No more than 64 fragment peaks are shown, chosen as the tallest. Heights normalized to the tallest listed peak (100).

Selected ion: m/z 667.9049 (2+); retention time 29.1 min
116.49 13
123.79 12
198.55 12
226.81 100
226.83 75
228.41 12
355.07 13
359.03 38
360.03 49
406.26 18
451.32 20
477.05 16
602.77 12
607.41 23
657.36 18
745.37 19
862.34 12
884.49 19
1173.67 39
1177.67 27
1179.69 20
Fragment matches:
b1 406.26
y1 451.32
y3 607.41
b3 657.36
b6 884.49
Peptide call: [+304.2071]-THNAGVK[+304.2071]
Est. probability: 90%
Chemical formula: C46[13C]14H101N13[15N]4O16 | Monoisotopic mass: 1333.7963 Da | Precursor error: -0.8 ppm | Cleavages seen: 4 of 6 | Neutral mass: 1333.795 Da

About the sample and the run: Digested with trypsin. MS/MS acquired on Orbitrap Fusion Lumos.